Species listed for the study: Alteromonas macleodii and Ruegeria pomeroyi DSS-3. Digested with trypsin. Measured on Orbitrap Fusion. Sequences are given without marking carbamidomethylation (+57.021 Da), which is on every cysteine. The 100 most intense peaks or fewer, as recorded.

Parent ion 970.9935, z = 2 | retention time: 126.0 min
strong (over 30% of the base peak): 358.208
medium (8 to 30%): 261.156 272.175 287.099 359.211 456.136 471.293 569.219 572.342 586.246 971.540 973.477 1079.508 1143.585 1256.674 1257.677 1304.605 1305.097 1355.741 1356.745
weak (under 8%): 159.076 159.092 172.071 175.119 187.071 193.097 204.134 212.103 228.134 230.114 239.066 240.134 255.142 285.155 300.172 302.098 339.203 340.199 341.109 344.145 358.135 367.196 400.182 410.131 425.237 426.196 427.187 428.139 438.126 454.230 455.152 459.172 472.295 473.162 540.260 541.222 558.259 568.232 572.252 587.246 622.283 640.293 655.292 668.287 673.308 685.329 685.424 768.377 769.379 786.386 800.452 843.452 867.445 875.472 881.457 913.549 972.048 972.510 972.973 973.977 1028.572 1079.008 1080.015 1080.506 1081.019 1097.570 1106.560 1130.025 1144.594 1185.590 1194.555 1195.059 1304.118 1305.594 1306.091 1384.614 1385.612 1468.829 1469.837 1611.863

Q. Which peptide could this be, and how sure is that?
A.
- DADGNLVLDDLDLTLPGGK (prob. 99%)

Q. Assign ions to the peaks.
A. y2+ (204.134), y3+ (261.156), y4+ (358.208), y5+ (471.293), y6+ (572.342), y7+ (685.424), y8+ (800.452), y10+ (1028.572), y11+ (1143.585), y12+ (1256.674), y13+ (1355.741), y14+ (1468.829), b2+ (187.071), b3+ (302.098), b5+ (473.162), b6+ (586.246), y4-H2O+ (340.199), b4-H2O+ (341.109), b5-H2O+ (455.152), b5-NH3+ (456.136), b6-H2O+ (568.232), b6-NH3+ (569.219), b7-NH3+ (668.287), a2+ (159.076), internal GN (172.071), internal PGG (212.103), internal NL (228.134), internal GNL (285.155), internal DGN (287.099), internal LDD (344.145), internal ADGN (358.135), internal DGNL (400.182), internal DDLD (459.172), y4+ isotope (359.211), y5+ isotope (472.295), b6+ isotope (587.246), y11+ isotope (1144.594), y12+ isotope (1257.677), y13+ isotope (1356.745), y14+ isotope (1469.837)

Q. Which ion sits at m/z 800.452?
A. The ion y8+ gives the peak at m/z 800.452; it corresponds to the last 8 residues (DLTLPGGK), charge 1+.

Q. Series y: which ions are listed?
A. y2, y3, y4, y5, y6, y7, y8, y10, y11, y12, y13 and y14.

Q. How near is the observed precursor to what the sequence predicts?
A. Taking 970.9942 as the calculated m/z, the error equals -0.7 ppm.

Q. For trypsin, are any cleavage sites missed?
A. No.